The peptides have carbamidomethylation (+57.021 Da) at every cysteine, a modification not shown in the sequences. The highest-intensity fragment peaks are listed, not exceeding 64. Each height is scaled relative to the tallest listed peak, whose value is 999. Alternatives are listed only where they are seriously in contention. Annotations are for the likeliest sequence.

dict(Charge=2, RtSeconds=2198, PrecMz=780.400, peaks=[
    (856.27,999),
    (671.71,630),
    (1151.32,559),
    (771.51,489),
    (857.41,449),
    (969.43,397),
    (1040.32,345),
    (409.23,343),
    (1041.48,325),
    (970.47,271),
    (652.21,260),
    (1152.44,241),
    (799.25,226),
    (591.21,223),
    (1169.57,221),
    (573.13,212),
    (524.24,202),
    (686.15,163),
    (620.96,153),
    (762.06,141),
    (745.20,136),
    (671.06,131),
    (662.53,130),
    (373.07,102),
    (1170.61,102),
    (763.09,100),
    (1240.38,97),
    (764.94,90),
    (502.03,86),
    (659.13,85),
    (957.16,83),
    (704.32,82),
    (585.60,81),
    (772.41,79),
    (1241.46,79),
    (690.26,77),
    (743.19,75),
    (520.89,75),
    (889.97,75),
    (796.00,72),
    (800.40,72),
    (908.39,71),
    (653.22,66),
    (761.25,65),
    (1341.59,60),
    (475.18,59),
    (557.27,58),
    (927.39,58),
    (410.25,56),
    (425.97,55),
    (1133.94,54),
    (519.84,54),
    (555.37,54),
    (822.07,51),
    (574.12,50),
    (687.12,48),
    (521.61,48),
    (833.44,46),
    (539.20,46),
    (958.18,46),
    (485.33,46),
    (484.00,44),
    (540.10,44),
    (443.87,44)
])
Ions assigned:
y(3) +FSR	409.23
y(4) +D	524.24
y(5) +K	652.21
y(6) +F	799.25
y(7) +G	856.27
y(8) +L	969.43
y(8)++	485.33
y(9) +A	1040.32
y(9)++	520.89
y(10) +E	1169.57
y(10)++	585.60
y(11) +A	1240.38
y(11)++	620.96
y(12) +T	1341.59
y(12)++	671.71
y(13)++ +F	745.20
b(6)	591.21
b(7) +L	704.32
b(8) +G	761.25
b(9) +F	908.39
b(11) +KD	1151.32
b(4)-H2O	373.07
b(5)-H2O	502.03
b(6)-H2O	573.13
b(7)-H2O	686.15
b(8)-H2O	743.19
p-H2O++	771.51
y(3) isotope	410.25
b(6)-H2O isotope	574.12
y(5) isotope	653.22
b(7)-H2O isotope	687.12
y(6) isotope	800.40
y(7) isotope	857.41
y(8) isotope	970.47
b(11) isotope	1152.44
y(10) isotope	1170.61
y(11) isotope	1241.46
Candidates, best first: {"AFTAEALGFKDFSR": "99%"}
Molecular formula: C72H106N18O21
Calculated mass: 1558.7780 Da
Intensity explained: 78%
Backbone bonds with an ion: 11 of 13
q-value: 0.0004
Precursor neutral mass: 1558.785 Da

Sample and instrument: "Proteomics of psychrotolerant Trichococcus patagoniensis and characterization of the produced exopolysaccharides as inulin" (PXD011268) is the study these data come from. Species of origin: Trichococcus patagoniensis. The proteins had been digested by trypsin. Peptides were fragmented with CID and the spectra were recorded on LTQ Orbitrap. The fragment scans are low resolution (about ±0.5 m/z).